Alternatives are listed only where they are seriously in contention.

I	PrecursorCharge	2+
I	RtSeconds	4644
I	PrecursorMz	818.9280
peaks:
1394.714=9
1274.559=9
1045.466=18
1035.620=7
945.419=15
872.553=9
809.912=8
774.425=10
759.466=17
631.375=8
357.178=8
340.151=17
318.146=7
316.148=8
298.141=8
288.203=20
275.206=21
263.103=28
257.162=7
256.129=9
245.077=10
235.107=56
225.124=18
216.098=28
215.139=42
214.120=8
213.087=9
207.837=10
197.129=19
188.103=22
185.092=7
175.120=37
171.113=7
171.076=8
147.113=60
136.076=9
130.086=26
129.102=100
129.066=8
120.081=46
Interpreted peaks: {"147.113": "y1", "275.206": "y2", "631.375": "y5", "759.466": "y6", "872.553": "y7", "1035.620": "y8", "1394.714": "y11", "129.102": "y1-H2O", "130.086": "y1-NH3", "225.124": "b2-H2O", "340.151": "b3-H2O", "215.139": "a2", "809.912": "prec-H2O++", "357.178": "internal NEL", "136.076": "Y immonium"}
ID: ELDEDYIKNELKK
Reliability: confident
Modified residues: none
Calculated mass: 1635.8356 Da
Bonds covered: 7 of 12
Precursor neutral mass: 1635.841 Da

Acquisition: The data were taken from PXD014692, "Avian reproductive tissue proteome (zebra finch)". This sample is of Taeniopygia guttata origin. Sample details: run type: fraction series; extract: RIPA buffer protein extract, SDS-PAGE in-gel tryptic digest. Digestion: trypsin. The instrument in this experiment was Q Exactive; ions were fragmented by HCD.